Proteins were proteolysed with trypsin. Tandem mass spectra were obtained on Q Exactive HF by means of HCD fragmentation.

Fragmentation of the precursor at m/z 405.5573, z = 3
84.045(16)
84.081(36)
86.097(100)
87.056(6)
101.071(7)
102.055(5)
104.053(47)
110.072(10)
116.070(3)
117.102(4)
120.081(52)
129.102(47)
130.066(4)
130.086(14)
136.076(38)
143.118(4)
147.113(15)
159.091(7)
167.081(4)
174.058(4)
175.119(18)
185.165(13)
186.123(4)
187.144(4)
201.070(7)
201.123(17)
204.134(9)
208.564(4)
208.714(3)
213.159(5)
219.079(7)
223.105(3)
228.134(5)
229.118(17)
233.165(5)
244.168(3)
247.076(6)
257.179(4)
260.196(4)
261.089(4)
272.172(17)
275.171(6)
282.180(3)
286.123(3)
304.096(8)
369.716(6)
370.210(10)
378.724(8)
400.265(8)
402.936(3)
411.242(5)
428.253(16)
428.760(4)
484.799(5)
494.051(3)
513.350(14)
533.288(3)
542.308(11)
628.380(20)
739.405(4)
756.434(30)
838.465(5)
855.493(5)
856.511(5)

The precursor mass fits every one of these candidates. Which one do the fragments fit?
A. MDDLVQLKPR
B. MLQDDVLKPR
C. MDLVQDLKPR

Answer C: MDLVQDLKPR. Matches among the b and y ions: 8 for A, 6 for B and 13 for C.

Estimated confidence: almost certain, 99%
Peak identities: imm(Q-NH3) (84.045), imm(K-NH3) (84.081), imm(L/I) (86.097), imm(Q) (101.071), imm(M) (104.053), y1 (175.119), internal-LV-CO (185.165), internal-DL-CO (201.123), internal-LV (213.159), a2 (219.079), internal-VQ (228.134), internal-DL (229.118), b2 (247.076), y4++ (257.179), y2 (272.172), y6-H2O++ (369.716), y6-NH3++ (370.210), y6++ (378.724), y3 (400.265), y7++ (428.253), y8++ (484.799), y4 (513.350), y9++ (542.308), y5 (628.380), y6-NH3 (739.405), y6 (756.434), y7-NH3 (838.465), y7 (855.493)